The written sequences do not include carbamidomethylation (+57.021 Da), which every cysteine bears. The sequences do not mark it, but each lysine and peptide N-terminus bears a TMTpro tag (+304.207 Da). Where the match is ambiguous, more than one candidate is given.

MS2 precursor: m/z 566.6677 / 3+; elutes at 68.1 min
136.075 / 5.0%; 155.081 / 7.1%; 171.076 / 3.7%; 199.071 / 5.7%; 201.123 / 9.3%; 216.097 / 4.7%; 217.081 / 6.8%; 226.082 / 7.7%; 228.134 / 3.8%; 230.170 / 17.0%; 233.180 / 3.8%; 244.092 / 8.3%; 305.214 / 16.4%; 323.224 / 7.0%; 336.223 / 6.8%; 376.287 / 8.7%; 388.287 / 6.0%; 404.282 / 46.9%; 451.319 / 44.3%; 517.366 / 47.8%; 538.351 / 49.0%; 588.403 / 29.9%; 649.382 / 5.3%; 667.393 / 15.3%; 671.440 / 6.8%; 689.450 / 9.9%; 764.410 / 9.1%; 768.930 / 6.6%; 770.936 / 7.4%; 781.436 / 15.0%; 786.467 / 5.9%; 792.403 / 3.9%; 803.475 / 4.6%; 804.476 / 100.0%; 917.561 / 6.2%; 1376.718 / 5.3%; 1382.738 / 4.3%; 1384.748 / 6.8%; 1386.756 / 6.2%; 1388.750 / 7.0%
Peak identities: {"199.07": "internal TD-H2O", "216.10": "internal NE-CO", "217.08": "internal TD", "226.08": "internal NE-H2O", "228.13": "internal IN", "244.09": "internal NE", "305.21": "whole tag", "376.29": "a(1)", "404.28": "b(1)", "451.32": "y(1)", "517.37": "b(2)", "538.35": "y(2)", "588.40": "b(3)", "649.38": "y(3)-H2O", "667.39": "y(3)", "671.44": "b(4)-H2O", "689.45": "b(4)", "764.41": "y(4)-NH3", "781.44": "y(4)", "786.47": "b(5)-H2O", "804.48": "b(5)", "917.56": "b(6)"}
Interpretation: VIATDINESK
Certainty: very strong, 99%
Formula: C62[13C]14H130N14[15N]4O24 | Theoretical neutral mass: 1696.9856 Da | Precursor error: -2.6 ppm | Explained intensity: 79% | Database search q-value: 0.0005 | Protein match: Dehydrogenase/reductase SDR family member 6 (BDH2, Q9BUT1) | Protein positions: 33-42 | Organism: Homo sapiens | Precursor neutral mass: 1696.981 Da | Residues the ladder does not order: none

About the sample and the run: Origin (species): Homo sapiens. The protease used was trypsin. How were the spectra acquired? On Orbitrap Exploris 480, using HCD.